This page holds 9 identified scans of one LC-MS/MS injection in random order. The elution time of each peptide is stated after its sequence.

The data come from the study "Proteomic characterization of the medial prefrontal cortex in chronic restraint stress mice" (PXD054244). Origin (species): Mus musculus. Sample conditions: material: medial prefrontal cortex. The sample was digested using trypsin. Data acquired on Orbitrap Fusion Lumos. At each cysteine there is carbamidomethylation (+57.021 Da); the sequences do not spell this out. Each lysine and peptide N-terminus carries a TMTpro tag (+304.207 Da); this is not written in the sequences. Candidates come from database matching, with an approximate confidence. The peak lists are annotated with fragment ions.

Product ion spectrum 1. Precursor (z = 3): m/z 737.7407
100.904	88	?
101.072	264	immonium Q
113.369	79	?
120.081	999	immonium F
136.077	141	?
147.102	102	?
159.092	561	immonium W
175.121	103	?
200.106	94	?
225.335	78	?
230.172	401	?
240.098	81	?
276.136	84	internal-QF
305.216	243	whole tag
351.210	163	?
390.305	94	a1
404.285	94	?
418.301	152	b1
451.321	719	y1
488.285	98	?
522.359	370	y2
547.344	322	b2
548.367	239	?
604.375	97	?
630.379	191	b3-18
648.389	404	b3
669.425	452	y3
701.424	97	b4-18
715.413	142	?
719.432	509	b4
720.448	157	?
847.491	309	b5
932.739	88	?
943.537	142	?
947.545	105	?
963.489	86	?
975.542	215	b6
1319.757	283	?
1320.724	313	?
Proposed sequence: IETAQQFFSWFAK [90%]
Retention time: 60.1 min

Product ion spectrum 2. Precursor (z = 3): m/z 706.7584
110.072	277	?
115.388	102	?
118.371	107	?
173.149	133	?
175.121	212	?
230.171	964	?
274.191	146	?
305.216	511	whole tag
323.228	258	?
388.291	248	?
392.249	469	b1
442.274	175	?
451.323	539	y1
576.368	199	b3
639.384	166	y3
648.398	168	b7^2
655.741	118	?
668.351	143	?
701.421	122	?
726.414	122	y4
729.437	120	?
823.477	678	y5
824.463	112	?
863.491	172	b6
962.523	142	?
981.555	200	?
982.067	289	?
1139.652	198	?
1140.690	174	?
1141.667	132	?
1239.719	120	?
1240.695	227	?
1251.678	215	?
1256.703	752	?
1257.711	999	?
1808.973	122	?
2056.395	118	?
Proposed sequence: SLAETGKPSGMK [99%]
Retention time: 28.2 min

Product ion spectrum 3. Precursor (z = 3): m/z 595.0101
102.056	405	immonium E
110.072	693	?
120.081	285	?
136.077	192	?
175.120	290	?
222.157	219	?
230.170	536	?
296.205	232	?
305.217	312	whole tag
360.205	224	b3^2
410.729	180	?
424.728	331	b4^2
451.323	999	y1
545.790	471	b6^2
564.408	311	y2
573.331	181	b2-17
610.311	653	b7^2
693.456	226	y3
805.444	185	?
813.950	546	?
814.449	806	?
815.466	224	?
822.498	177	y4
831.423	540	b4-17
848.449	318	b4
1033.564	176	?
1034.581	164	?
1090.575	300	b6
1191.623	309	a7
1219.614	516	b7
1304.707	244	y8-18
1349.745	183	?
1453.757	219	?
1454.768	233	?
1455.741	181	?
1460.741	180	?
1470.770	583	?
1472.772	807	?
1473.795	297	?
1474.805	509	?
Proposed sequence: REEELEELK [99%]
Retention time: 31.1 min

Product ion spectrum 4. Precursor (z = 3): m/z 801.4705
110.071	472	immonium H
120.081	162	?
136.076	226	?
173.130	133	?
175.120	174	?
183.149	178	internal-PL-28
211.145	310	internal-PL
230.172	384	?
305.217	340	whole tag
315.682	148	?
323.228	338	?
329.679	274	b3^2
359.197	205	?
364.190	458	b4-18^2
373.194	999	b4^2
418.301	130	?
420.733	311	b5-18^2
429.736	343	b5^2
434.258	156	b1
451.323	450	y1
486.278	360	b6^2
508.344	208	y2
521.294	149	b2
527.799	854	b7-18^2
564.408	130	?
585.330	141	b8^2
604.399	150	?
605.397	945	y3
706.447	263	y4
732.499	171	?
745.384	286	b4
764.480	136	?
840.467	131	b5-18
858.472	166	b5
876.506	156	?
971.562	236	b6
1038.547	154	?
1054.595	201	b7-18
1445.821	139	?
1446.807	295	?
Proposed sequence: ESHSILTPLVSLDTPGK [99%]
Retention time: 44.9 min

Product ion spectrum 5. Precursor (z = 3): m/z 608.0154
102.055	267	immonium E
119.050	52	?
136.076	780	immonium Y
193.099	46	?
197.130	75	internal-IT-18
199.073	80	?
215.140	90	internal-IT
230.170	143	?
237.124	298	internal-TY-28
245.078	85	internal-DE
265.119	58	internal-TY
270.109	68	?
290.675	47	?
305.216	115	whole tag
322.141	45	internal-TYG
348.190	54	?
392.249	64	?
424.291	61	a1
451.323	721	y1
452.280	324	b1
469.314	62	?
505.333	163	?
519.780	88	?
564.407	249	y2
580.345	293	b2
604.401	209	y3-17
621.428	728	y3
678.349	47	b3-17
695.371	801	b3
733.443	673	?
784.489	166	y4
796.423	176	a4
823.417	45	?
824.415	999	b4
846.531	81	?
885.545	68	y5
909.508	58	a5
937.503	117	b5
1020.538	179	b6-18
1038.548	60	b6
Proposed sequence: FQDEITYGLK [99%]
Retention time: 45.8 min

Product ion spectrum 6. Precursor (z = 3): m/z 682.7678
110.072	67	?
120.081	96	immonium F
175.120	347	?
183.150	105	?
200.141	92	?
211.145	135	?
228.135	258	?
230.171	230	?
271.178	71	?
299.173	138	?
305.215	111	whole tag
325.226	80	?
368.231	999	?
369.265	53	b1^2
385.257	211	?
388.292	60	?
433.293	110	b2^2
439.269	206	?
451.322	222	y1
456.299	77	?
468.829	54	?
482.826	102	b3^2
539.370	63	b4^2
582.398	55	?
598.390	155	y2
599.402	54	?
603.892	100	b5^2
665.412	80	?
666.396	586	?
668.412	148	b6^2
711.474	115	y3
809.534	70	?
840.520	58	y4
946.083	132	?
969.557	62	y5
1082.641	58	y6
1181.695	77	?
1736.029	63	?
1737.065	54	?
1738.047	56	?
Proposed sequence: KQVLEELFK [99%]
Retention time: 49.6 min

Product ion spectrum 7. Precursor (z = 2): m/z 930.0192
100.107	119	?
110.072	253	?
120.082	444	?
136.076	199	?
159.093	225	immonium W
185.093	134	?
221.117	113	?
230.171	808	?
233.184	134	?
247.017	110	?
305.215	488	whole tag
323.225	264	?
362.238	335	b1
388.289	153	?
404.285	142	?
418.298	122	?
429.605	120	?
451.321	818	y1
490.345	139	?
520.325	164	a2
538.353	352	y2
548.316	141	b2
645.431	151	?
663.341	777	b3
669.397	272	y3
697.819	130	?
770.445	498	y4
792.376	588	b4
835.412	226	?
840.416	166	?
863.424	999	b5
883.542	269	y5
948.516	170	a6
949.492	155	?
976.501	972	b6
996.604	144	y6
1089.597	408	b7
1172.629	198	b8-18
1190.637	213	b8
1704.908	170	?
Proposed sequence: GWDEALLTMSK [99%]
Retention time: 52.2 min

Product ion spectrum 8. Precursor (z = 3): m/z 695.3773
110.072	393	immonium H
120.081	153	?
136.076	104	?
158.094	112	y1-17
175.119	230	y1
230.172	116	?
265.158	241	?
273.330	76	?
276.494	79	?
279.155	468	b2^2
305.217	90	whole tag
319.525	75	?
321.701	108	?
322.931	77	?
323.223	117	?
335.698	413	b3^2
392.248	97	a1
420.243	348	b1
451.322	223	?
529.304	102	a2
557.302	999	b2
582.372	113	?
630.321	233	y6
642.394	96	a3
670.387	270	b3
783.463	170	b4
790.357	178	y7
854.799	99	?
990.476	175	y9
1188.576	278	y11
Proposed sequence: DHILLPTSICPVSGDR [99%]
Retention time: 39.3 min

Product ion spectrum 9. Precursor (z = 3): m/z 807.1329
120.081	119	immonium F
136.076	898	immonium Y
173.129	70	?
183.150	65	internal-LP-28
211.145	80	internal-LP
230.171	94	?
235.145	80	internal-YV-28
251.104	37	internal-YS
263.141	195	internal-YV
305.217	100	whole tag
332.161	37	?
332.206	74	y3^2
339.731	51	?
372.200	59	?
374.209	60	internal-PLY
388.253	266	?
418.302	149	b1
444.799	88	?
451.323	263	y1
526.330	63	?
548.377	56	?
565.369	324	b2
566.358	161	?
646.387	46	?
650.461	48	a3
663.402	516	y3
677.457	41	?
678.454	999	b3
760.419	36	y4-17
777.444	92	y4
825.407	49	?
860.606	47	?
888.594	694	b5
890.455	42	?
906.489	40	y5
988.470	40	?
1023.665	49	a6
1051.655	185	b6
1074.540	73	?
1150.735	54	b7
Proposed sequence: LFLPLYVYSLENPDK [99%]
Retention time: 59.6 min